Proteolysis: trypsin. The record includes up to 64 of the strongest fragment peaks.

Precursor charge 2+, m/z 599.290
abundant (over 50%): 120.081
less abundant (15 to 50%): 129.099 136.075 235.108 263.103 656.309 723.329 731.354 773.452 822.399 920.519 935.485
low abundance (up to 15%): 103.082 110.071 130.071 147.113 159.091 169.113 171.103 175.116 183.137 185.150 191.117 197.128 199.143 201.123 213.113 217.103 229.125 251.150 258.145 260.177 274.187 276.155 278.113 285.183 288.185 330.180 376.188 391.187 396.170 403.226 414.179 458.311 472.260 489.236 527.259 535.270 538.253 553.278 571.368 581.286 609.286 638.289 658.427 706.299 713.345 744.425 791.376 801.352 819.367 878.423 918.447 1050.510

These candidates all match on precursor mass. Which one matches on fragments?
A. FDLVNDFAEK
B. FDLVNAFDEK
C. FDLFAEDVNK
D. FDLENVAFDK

The peptide is FDLVNAFDEK (B).

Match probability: 99%
Labelled peaks:
- y(1), 147.113
- y(2), 276.155
- y(3), 391.187
- y(4), 538.253
- y(5), 609.286
- y(6), 723.329
- y(7), 822.399
- y(8), 935.485
- y(9), 1050.510
- b(2), 263.103
- b(3), 376.188
- y(2)-H2O, 258.145
- y(6)-NH3, 706.299
- y(8)-NH3, 918.447
- a(2), 235.108
- F immonium, 120.081